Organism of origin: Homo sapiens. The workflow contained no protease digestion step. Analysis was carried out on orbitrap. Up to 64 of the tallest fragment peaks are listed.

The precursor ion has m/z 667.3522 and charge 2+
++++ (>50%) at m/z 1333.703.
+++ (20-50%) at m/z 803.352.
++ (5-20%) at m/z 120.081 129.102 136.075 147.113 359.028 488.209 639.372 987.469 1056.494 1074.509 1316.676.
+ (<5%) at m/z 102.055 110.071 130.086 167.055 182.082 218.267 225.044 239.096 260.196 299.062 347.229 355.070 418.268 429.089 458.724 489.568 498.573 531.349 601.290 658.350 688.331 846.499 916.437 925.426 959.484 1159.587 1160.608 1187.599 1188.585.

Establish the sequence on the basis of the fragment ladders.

Converting the precursor at m/z 667.3522 (2+) to neutral mass gives 1332.690 Da.

y series read C-terminus first; origin at water plus a proton (19.018):
y1 147.113: +128.095 = K
y2 260.196: +113.083 = L/I
y3 347.229: +87.033 = S
y4 418.268: +71.039 = A
y5 531.349: +113.081 = L/I
y? 846.499: +315.150 = residues left unassigned
From the last y ion to the whole peptide (MH+): 487.20 = residues left unassigned

b-ion ladder, read starting at the N-terminus, from a single proton (1.007):
b? 488.209: +487.202 = residues left unassigned
b? 601.290: +113.081 = L/I
b? 688.331: +87.041 = S
b? 803.352: +115.021 = D
b? 916.437: +113.085 = L/I
b? 987.469: +71.032 = A
b? 1074.509: +87.040 = S
b? 1187.599: +113.090 = L/I
Last b ion to whole peptide (MH+, less water): 128.09 = K

That gives [487.202]LSDLASLK; these steps do not settle the rest. L is written for L/I.

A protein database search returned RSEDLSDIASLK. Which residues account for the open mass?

RSED weighs 487.203, for the gap of 487.202.
Whole peptide: calculated 1332.689 Da, measured 1332.690.

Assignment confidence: very strong
Peak annotations:
ion	m/z
Imm-E	102.055
y1-H2O	129.102
y1-NH3	130.086
y1	147.113
y2	260.196
y3	347.229
y4	418.268
b8^2	458.724
b4	488.209
y5	531.349
b5	601.290
p-H2O^2	658.350
b6	688.331
b7	803.352
y8	846.499
b8	916.437
a9	959.484
b9	987.469
b10-H2O	1056.494
b10	1074.509
y11-H2O	1159.587
b11	1187.599
p	1333.703